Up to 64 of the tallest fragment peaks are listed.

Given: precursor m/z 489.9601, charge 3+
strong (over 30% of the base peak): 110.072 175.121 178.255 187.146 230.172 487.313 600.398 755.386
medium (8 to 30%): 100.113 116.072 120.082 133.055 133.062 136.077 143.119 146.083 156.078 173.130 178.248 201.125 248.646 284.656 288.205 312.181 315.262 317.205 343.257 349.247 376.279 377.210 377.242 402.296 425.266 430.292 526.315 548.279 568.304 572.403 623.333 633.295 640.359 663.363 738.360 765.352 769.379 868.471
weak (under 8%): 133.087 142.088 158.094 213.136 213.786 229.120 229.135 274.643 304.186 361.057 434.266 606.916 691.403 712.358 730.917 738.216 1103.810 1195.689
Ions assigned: {"175.121": "y1", "288.205": "y2", "425.266": "y3", "213.136": "y3^2", "526.315": "y4", "640.359": "y5", "755.386": "y6", "868.471": "y7", "317.205": "b1", "430.292": "b2", "487.313": "b3", "600.398": "b4", "158.094": "y1-NH3", "623.333": "y5-NH3", "738.360": "y6-NH3", "402.296": "a2", "572.403": "a4", "110.072": "imm H", "230.172": "cleaved tag"}
Call: [+229.1629]-SLGLLDNTHLR, probability 0.99
Chemical formula: C61[13C]4H111N18[15N]O19
Precursor mass error: +12.0 ppm
Bond coverage: 10 of 10
Source protein: Methyltransferase type 12 (Dhaf_4464, B8FVR5)
Position in protein: 155-165
Species: Desulfitobacterium hafniense
Cleavage: one end was not made by the enzyme

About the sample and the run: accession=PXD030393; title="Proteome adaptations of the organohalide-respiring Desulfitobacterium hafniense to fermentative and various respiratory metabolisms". Sample source (organism): Desulfitobacterium hafniense DCB-2. Recorded for this sample: strain: DCB-2; material: cells; extract: OFF-Gel peptide fraction; fraction: 10. The protease here was trypsin. For these measurements the instrument was Orbitrap Fusion Lumos and fragmentation was done by HCD.